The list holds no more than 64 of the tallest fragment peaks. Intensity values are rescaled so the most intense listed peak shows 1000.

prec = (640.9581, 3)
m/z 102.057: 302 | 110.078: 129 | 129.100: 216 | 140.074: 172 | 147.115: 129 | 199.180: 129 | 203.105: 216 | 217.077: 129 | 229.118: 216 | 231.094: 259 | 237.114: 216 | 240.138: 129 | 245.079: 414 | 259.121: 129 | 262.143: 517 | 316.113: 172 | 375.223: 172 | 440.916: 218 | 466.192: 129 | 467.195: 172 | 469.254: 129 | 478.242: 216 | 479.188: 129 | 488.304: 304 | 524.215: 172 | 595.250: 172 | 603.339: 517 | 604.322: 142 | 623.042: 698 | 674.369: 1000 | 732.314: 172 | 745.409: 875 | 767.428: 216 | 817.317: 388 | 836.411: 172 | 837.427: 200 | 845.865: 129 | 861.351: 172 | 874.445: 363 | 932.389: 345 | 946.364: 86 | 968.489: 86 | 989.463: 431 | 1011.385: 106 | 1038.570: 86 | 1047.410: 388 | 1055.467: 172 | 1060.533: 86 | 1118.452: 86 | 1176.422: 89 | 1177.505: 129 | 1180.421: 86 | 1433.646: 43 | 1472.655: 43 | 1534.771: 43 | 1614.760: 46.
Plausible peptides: {"TEEKDEEADEAADLLDK": "99%"}
Formula: C78H125N19O37
Calculated monoisotopic mass: 1919.8484 Da
Error: +2.1 ppm
Order not fixed by the main ion series: T1-E2, E3-K4, D5-E6
Marked peaks: y1 (147.115), a2 (203.105), DL internal (229.118), b2 (231.094), DE internal (245.079), y2 (262.143), EAD internal (316.113), y3 (375.223), y4 (488.304), b9²⁺ (524.215), y5 (603.339), y6 (674.369), b6 (732.314), y7 (745.409), b7 (861.351), y8 (874.445), b8 (932.389), y9 (989.463), b9 (1047.410), y10 (1060.533), y13 (1433.646)

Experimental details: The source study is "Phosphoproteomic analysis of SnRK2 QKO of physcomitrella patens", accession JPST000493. Recorded for this sample: organism: Physcomitrella patens. Cleavage enzyme: trypsin. Instrument | TripleTOF 5600.